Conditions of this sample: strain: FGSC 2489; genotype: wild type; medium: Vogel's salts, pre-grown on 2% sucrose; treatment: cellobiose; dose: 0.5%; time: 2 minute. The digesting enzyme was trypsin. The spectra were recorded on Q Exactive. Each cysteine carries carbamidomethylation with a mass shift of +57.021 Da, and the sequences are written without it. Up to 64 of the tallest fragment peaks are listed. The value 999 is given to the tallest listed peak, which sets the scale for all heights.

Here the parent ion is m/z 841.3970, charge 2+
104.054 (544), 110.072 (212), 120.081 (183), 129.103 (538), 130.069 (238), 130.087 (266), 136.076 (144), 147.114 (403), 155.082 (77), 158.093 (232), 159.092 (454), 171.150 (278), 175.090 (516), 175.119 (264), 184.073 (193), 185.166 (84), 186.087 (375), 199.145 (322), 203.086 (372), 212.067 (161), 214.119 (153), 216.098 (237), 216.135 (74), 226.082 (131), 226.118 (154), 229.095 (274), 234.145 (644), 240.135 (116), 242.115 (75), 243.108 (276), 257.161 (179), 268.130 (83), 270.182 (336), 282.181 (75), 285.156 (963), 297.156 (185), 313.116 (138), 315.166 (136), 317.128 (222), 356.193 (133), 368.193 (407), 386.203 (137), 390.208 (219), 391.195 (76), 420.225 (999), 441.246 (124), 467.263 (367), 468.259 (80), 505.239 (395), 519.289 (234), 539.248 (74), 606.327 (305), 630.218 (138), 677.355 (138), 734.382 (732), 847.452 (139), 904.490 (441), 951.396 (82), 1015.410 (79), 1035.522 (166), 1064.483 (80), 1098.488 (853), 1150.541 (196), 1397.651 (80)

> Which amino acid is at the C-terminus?
Lysine, i.e. K.

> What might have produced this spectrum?
MANNTDMGLGASVWSK 90%

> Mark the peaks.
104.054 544 Imm-M
110.072 212 unassigned
120.081 183 unassigned
129.103 538 y1-H2O
130.069 238 unassigned
130.087 266 y1-NH3
136.076 144 unassigned
147.114 403 y1
155.082 77 unassigned
158.093 232 internal-AN-CO
159.092 454 Imm-W
171.150 278 unassigned
175.090 516 a2
175.119 264 unassigned
184.073 193 unassigned
185.166 84 unassigned
186.087 375 internal-AN
199.145 322 unassigned
203.086 372 b2
212.067 161 unassigned
214.119 153 unassigned
216.098 237 internal-NT
216.135 74 y2-H2O
226.082 131 unassigned
226.118 154 unassigned
229.095 274 internal-NN
234.145 644 y2
240.135 116 unassigned
242.115 75 unassigned
243.108 276 unassigned
257.161 179 unassigned
268.130 83 unassigned
270.182 336 unassigned
282.181 75 unassigned
285.156 963 unassigned
297.156 185 unassigned
313.116 138 unassigned
315.166 136 internal-GASV
317.128 222 b3
356.193 133 unassigned
368.193 407 unassigned
386.203 137 unassigned
390.208 219 unassigned
391.195 76 unassigned
420.225 999 y3
441.246 124 unassigned
467.263 367 unassigned
468.259 80 unassigned
505.239 395 unassigned
519.289 234 y4
539.248 74 unassigned
606.327 305 y5
630.218 138 b6-NH3
677.355 138 y6
734.382 732 y7
847.452 139 y8
904.490 441 y9
951.396 82 unassigned
1015.410 79 unassigned
1035.522 166 y10
1064.483 80 unassigned
1098.488 853 unassigned
1150.541 196 y11
1397.651 80 unassigned

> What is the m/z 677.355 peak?
m/z 677.355 corresponds to y6, i.e. the last 6 residues (ASVWSK), charge 1+.